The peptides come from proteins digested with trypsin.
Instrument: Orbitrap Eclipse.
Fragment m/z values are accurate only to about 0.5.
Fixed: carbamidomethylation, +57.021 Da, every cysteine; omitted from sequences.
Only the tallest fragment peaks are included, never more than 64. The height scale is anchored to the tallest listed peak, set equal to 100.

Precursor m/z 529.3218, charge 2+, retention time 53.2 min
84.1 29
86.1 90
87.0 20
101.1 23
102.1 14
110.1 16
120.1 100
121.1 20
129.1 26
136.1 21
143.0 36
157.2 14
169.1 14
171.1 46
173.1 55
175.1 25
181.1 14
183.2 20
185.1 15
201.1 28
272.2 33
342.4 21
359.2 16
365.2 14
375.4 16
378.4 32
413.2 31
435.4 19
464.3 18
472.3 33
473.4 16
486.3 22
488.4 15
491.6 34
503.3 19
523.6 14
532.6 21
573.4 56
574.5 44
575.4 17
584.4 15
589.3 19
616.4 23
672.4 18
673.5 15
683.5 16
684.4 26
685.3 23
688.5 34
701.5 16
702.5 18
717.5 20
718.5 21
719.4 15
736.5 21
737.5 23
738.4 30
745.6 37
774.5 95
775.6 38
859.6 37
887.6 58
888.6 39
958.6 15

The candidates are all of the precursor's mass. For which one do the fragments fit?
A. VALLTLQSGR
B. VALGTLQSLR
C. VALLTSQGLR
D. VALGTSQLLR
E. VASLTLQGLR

B fits best. The counts of b and y ions that match are 5 for A, 11 for B, 6 for C, 8 for D and 6 for E.

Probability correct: 0.99
Ions assigned: 175.1 y1, 375.4 y3, 503.3 y4, 616.4 y5, 717.5 y6, 774.5 y7, 887.6 y8, 958.6 y9, 171.1 b2, 683.5 b7, 157.2 y1-H2O, 486.3 y4-NH3, 143.0 a2, 86.1 imm L/I, 775.6 y7 isotope, 888.6 y8 isotope